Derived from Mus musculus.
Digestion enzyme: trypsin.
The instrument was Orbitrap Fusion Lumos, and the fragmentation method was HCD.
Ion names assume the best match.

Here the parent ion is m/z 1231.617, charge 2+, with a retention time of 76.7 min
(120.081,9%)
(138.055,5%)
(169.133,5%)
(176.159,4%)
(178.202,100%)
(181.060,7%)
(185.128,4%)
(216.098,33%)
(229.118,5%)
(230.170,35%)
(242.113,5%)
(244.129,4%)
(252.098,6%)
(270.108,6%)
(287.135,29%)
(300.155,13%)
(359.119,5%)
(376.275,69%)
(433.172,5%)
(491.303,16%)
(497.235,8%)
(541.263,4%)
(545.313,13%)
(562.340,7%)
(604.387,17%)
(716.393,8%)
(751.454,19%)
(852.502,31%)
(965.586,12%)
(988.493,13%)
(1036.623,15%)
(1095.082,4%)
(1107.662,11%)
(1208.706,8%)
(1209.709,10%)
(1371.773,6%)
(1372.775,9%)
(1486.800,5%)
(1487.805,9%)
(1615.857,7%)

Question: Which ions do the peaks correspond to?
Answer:
- 376.275: y1+
- 230.170: cleaved tag
- 216.098: b2+
- 852.502: y5+
- 287.135: b3+
- 751.454: y4+
- 604.387: y3+
- 491.303: y2+
- 1036.623: y7+
- 300.155: ALD internal
- 965.586: y6+
- 1107.662: y8+
- 1209.709: y9+ isotope
- 1372.775: y10+ isotope
- 120.081: immonium F
- 1208.706: y9+
- 497.235: b5-H2O+
- 1371.773: y10+
- 270.108: b3-NH3+
- 359.119: DGAD internal
- 229.118: LD internal
- 1486.800: y11+
- 185.128: AL internal
- 244.129: TAA internal

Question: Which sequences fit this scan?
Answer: SQALDAFDGADYTAAITFLDK(+229.16) - confident